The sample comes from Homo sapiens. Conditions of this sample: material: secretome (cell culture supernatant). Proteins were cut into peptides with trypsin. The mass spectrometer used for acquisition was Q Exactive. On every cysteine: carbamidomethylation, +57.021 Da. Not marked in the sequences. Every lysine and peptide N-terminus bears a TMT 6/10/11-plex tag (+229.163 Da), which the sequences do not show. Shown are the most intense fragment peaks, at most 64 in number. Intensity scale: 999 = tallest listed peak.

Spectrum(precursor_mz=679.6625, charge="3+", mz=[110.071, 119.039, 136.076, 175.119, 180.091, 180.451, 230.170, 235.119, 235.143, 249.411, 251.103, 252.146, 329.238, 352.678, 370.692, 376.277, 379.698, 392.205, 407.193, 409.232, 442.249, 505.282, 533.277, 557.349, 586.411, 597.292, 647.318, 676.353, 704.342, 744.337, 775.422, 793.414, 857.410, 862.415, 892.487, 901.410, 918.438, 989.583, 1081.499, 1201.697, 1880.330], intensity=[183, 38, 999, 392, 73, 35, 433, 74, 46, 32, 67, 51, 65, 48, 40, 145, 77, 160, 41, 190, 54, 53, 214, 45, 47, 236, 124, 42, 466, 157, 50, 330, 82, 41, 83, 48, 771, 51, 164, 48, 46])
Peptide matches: {"SSENGVDYVIM(ox)GMPHR": "98%"}
Modifications: oxidation on M11
Elemental formula: C83[13C]4H138N23[15N]O28S2
Theoretical neutral mass: 2035.9658 Da
Matched intensity: 79%
Protein: 2-oxoglutarate dehydrogenase complex component E1 (OGDH, Q02218)
Species: Homo sapiens
Measured neutral mass: 2035.966 Da
Ions assigned: {"110.071": "H immonium", "136.076": "Y immonium", "175.119": "y1", "230.170": "cleaved tag", "235.119": "internal PH", "392.205": "y3-NH3", "409.232": "y3", "505.282": "a3", "533.277": "b3", "597.292": "y5", "647.318": "b4", "704.342": "b5", "793.414": "y7-CH4SO", "857.410": "y7", "892.487": "y8-CH4SO", "901.410": "b7-NH3", "918.438": "b7", "1081.499": "b8"}